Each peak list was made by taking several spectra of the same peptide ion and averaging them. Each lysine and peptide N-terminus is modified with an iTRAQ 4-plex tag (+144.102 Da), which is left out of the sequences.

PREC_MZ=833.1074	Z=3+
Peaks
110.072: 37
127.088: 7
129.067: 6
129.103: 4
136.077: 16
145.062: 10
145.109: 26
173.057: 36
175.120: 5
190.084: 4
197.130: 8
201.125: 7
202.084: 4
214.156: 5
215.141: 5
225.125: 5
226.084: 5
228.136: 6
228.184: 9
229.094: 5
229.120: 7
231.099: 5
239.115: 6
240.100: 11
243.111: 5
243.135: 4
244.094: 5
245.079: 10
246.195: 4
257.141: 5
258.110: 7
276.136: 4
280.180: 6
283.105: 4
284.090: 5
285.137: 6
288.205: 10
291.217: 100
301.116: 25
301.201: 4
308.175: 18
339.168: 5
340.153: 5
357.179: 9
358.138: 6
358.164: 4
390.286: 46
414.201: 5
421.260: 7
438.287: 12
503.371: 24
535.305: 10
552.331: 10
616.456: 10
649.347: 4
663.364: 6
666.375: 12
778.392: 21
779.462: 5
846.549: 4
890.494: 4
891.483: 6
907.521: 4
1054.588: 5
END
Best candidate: YINQDISNLTHFQINNFK, confident, 99%
Calculated monoisotopic mass: 2496.3005 Da; Intensity explained: 58%; Backbone bonds with an ion: 13 of 17; Residues whose order the peaks leave open: S7-H11
Matched peaks: 110.072 is imm(H), 136.077 is imm(Y), 145.109 is intact tag, 197.130 is int. LT-H2O, 201.125 is int. IS, 202.084 is int. SN, 215.141 is int. LT, 228.136 is int. IN, 229.094 is int. NN, 229.120 is int. DI, 239.115 is int. TH, 243.111 is int. NQ, 244.094 is int. QD, 257.141 is int. HF-CO, 276.136 is int. FQ, 280.180 is a1, 285.137 is int. HF, 291.217 is y1, 308.175 is b1, 357.179 is int. QDI, 358.138 is int. NQD, 421.260 is b2, 438.287 is y2, 535.305 is b3, 552.331 is y3, 649.347 is y4-NH3, 663.364 is b4, 666.375 is y4, 778.392 is b5, 779.462 is y5, 890.494 is y6-NH3, 891.483 is b6, 907.521 is y6, 1054.588 is y7

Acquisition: Sample: Plasmodium falciparum. Method used for fragmentation: HCD.